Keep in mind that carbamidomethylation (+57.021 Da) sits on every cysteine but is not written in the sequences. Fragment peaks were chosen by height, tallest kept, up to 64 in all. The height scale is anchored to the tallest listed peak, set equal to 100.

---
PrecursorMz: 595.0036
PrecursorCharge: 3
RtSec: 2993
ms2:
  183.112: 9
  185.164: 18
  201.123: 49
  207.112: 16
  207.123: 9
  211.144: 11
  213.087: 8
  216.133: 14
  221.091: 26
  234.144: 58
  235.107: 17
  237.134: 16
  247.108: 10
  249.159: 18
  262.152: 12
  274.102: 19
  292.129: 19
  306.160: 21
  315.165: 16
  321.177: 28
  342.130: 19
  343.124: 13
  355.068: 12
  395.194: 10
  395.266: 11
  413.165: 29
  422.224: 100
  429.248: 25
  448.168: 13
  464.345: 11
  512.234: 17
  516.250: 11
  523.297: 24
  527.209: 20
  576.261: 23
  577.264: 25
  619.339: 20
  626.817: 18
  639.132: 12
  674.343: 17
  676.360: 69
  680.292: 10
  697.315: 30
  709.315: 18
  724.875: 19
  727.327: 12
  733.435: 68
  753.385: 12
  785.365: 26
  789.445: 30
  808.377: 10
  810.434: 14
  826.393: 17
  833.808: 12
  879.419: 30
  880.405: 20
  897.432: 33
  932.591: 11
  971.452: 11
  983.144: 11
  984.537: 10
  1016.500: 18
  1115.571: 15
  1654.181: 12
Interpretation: QPETAVLAALLGGQSSIK
Estimated confidence: toss-up
Measured neutral mass: 1781.989 Da
Fragment ions: 619.339 (y6), 676.360 (y7), 789.445 (y8), 810.434 (b8)

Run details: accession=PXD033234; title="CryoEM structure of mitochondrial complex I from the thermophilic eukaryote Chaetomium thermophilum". The sample was prepared from Thermochaetoides thermophila. Mitochondrial complex I was purified from the thermophilic fungus Chaetomium thermophilum for a cryo-EM structure study. A single proteomic run checks the protein composition of the purified complex. The sample: material: purified mitochondrial complex I. The digest was prepared with trypsin. How were the spectra acquired? On Orbitrap Fusion Lumos, using HCD.